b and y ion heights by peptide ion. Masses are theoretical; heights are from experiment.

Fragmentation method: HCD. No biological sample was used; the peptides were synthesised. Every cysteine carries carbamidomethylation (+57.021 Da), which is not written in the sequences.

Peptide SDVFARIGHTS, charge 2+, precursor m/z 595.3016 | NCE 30
BEGIN PEAKS
peak 106.050 6 "y1+"
peak 203.066 43 "b2+"
peak 207.098 35 "y2+"
peak 302.135 55 "b3+"
peak 344.156 13 "y3+"
peak 401.178 9 "y4+"
peak 444.738 24 "y8++"
peak 449.203 6 "b4+"
peak 492.257 73 "b9++"
peak 494.272 59 "y9++"
peak 514.262 11 "y5+"
peak 542.780 83 "b10++"
peak 551.786 24 "y10++"
peak 670.363 21 "y6+"
peak 676.341 20 "b6+"
peak 741.400 65 "y7+"
peak 789.425 16 "b7+"
peak 846.447 45 "b8+"
peak 888.469 100 "y8+"
peak 983.506 33 "b9+"
peak 987.537 18 "y9+"
END PEAKS

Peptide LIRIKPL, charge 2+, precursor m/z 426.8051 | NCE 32
BEGIN PEAKS
peak 132.102 5 "y1+"
peak 227.175 5 "b2+"
peak 229.155 77 "y2+"
peak 312.731 3 "b5++"
peak 357.250 2 "y3+"
peak 361.258 36 "b6++"
peak 370.263 13 "y6++"
peak 383.277 21 "b3+"
peak 496.361 6 "b4+"
peak 624.456 100 "b5+"
peak 626.435 12 "y5+"
peak 721.508 1 "b6+"
peak 739.519 20 "y6+"
END PEAKS

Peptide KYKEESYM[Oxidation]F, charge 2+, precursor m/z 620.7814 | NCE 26
BEGIN PEAKS
peak 166.086 16 "y1+"
peak 292.166 15 "b2+"
peak 313.122 60 "y2+"
peak 420.261 11 "b3+"
peak 464.724 9 "b7++"
peak 476.185 10 "y3+"
peak 538.242 100 "b8++"
peak 549.303 9 "b4+"
peak 563.217 9 "y4+"
peak 678.346 20 "b5+"
peak 692.260 5 "y5+"
peak 765.378 12 "b6+"
peak 821.302 6 "y6+"
peak 928.441 58 "b7+"
peak 949.397 20 "y7+"
peak 1075.476 15 "b8+"
peak 1112.460 36 "y8+"
END PEAKS

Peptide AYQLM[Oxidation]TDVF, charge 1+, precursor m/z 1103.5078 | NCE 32
BEGIN PEAKS
peak 166.086 1 "y1+"
peak 235.108 27 "b2+"
peak 265.155 2 "y2+"
peak 363.166 100 "b3+"
peak 476.250 27 "b4+"
peak 623.286 10 "b5+"
peak 628.265 1 "y5+"
peak 724.333 2 "b6+"
peak 839.360 4 "b7+"
END PEAKS